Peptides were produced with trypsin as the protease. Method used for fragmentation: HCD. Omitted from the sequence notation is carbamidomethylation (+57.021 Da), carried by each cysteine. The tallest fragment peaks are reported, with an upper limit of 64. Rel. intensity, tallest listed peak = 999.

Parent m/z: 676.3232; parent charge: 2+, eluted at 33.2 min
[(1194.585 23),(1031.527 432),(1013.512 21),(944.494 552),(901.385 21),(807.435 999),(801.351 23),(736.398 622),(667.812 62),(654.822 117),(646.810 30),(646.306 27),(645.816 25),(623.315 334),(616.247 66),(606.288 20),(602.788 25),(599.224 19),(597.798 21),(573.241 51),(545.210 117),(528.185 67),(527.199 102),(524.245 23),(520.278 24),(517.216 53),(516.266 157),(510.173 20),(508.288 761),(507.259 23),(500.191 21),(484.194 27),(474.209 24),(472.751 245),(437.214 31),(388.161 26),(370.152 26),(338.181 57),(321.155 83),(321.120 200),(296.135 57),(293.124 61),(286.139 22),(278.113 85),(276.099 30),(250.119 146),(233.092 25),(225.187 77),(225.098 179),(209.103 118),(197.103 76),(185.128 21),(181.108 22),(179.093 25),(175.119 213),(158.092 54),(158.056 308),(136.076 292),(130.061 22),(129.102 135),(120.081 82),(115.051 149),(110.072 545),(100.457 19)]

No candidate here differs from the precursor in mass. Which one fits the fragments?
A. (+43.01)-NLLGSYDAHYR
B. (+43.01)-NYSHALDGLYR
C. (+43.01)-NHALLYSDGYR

B, i.e. (+43.01)-NYSHALDGLYR. Number of matched b and y ions: 5 for A, 17 for B and 6 for C.

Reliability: 0.90
Annotation:
175.12: y(1)
338.18: y(2)
508.29: y(4)
623.32: y(5)
736.40: y(6)
807.44: y(7)
944.49: y(8)
472.75: y(8)(2+)
1031.53: y(9)
516.27: y(9)(2+)
1194.59: y(10)
597.80: y(10)(2+)
158.06: b(1)
321.12: b(2)
545.21: b(4)
616.25: b(5)
901.39: b(8)
158.09: y(1)-NH3
321.16: y(2)-NH3
606.29: y(5)-NH3
1013.51: y(9)-H2O
507.26: y(9)-H2O(2+)
527.20: b(4)-H2O
528.19: b(4)-NH3
599.22: b(5)-NH3
130.06: a(1)
293.12: a(2)
517.22: a(4)
667.81: prec-NH3(2+)
181.11: int(HA-CO)
185.13: int(AL)
197.10: int(SH-CO)
209.10: int(HA)
225.10: int(SH)
286.14: int(LDG)
296.14: int(SHA)
370.15: int(YSH-H2O)
388.16: int(YSH)
437.21: int(HALD)
110.07: imm(H)
136.08: imm(Y)